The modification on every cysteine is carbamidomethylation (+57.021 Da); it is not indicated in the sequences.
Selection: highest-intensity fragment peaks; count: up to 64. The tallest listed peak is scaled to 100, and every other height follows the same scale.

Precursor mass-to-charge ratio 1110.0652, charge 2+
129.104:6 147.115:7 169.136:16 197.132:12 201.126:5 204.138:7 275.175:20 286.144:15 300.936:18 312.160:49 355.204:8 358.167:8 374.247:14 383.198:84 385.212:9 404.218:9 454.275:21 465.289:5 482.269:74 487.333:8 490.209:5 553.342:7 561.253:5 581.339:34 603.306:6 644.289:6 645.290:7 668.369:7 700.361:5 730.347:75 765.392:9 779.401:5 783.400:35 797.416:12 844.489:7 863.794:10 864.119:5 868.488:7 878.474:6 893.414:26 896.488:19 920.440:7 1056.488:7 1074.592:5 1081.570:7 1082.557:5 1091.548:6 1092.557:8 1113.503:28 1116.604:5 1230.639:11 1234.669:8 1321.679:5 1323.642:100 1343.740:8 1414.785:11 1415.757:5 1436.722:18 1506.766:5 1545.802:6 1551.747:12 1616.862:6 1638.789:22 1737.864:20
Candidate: PVDAVVSDLPIGYYPNDEGAK
Estimated confidence: high
Other candidates: n/a
Calculated mass: 2218.0794 Da | Explained intensity: 76% | Bonds covered: 15 of 20 | From protein: Class I SAM-dependent methyltransferase (BTBSAS_10280, A0A1D2LXR1) | Location: 188-208 | Neutral mass: 2218.116 Da
Fragment ions: 129.104 (y1-H2O), 147.115 (y1), 169.136 (a2), 197.132 (b2), 201.126 (y2-NH3), 275.175 (y3), 286.144 (internal VDA), 312.160 (b3), 355.204 (a4), 383.198 (b4), 385.212 (internal VDAV), 404.218 (y4), 454.275 (a5), 482.269 (b5), 553.342 (a6), 581.339 (b6), 668.369 (b7), 730.347 (y7), 765.392 (b8-H2O), 783.400 (b8), 868.488 (a9), 878.474 (b9-H2O), 893.414 (y8), 896.488 (b9), 1056.488 (y9), 1113.503 (y10), 1323.642 (y12), 1436.722 (y13), 1551.747 (y14), 1638.789 (y15), 1737.864 (y16)

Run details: Sample conditions: material: bacterial cells; medium: meat simulation medium; time: exponential growth phase. Digestion enzyme: trypsin. These are HCD spectra acquired on Q Exactive HF-X.